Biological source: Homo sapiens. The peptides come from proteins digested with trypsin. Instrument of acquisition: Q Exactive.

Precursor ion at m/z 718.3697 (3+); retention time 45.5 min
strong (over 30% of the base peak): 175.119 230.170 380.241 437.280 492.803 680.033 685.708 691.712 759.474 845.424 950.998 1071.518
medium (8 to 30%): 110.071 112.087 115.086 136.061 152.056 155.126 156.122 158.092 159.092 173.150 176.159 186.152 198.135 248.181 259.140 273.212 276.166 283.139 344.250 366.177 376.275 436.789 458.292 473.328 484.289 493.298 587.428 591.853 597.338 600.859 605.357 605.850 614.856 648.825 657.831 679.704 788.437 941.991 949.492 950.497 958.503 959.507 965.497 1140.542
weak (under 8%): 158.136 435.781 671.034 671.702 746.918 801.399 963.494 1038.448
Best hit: (+229.16)-K(+229.16)GDRS(+79.97)PEPGQTWTR
Posterior probability: 0.99
Other contenders: nothing close
Elemental formula: C84[13C]8H148N25[15N]2O30P; Calculated mass: 2152.0832 Da; Intensity explained: 51%; Bonds covered: 7 of 13; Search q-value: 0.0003; Protein: Neuroblast differentiation-associated protein AHNAK (AHNAK, Q09666); Position in protein: 89-102; Organism: Homo sapiens
Annotation: y1 at 175.119, y2 at 276.166, y7 at 845.424, y9 at 1071.518, b1 at 587.428, b3 at 759.474, b3^2 at 380.241, b4^2 at 458.292, y1-NH3 at 158.092, y2-NH3 at 259.140, y6-NH3^2 at 366.177, y10-H3PO4 at 1140.542, y11-H3PO4^2 at 648.825, b5-H3PO4^2 at 492.803, b7-H3PO4^2 at 605.850, b10-H3PO4^2 at 746.918, precursor-H3PO4^3 at 685.708, internal-PGQ at 283.139, imm. R-NH3 at 112.087, imm. W at 159.092, tag ion at 230.170